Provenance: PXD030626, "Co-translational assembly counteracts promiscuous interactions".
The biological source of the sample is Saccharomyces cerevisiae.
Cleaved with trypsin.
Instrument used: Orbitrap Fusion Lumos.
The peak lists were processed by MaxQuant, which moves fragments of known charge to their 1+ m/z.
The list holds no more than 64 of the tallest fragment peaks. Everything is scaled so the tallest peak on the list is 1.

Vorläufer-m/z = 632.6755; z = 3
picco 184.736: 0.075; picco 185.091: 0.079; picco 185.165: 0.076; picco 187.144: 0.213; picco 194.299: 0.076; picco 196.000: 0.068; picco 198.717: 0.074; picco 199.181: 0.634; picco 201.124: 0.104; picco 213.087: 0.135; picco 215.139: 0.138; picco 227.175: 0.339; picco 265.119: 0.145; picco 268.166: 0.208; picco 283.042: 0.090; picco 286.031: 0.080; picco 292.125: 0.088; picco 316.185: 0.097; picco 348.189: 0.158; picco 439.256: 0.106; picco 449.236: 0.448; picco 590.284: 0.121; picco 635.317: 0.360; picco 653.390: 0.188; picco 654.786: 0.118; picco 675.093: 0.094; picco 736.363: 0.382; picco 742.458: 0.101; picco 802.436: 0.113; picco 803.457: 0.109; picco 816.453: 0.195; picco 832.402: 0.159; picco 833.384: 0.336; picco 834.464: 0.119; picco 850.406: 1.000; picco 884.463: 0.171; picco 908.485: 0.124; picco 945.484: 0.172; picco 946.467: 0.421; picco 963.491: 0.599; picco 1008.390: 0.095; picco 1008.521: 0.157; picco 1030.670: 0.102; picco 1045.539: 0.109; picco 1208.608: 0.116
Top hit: LLETITYVLNTWTNSK, probability 0.99
Mods: none
Molecular formula: C87H138N20O27
Calculated mass: 1895.0040 Da
Explained intensity: 71%
Bonds covered: 8 of 15
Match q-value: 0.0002
Protein's organism: Saccharomyces cerevisiae
Precursor neutral mass: 1895.005 Da
Stretches of unproven order: E3-Y7, N14-K16
Explained peaks: [(187.144, "internal TI-CO"), (199.181, "a2"), (215.139, "internal TI"), (227.175, "b2"), (265.119, "internal TY"), (316.185, "internal TIT"), (348.189, "y3"), (439.256, "b4-H2O"), (449.236, "y4"), (635.317, "y5"), (653.390, "b6-H2O"), (736.363, "y6"), (816.453, "b7-H2O"), (832.402, "y7-H2O"), (833.384, "y7-NH3"), (834.464, "b7"), (850.406, "y7"), (945.484, "y8-H2O"), (946.467, "y8-NH3"), (963.491, "y8"), (1045.539, "y9-NH3")]